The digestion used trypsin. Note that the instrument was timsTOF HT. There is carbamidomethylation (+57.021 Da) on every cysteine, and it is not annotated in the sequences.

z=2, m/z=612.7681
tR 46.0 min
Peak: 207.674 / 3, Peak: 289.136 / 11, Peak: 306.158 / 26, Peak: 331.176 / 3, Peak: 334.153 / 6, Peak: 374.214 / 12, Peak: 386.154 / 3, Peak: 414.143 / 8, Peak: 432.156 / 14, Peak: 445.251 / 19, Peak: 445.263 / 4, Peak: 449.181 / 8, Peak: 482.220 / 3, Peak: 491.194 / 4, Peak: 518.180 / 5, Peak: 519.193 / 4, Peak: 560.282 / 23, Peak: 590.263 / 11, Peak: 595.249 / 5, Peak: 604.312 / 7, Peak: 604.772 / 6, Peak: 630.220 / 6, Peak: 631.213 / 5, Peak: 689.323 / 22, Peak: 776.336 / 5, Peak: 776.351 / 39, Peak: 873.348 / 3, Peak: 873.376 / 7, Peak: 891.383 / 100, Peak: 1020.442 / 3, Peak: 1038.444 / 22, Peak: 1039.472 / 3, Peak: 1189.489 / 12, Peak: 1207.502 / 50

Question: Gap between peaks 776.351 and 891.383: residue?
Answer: The observed gap, 115.032, agrees with the residue mass of aspartate (D), 115.027.

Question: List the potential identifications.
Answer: WFDSEDAGAAR
ID confidence: very high, 99%

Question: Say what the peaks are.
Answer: 306.158 -> a2+, 334.153 -> b2+, 374.214 -> y4+, 445.251 -> y5+, 449.181 -> b3+, 560.282 -> y6+, 689.323 -> y7+, 776.351 -> y8+, 873.376 -> y9-H2O+, 891.383 -> y9+, 1020.442 -> y10-H2O+, 1038.444 -> y10+

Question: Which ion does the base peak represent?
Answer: For m/z 891.383, the assignment is y9+: the last 9 residues (DSEDAGAAR), charge 1+.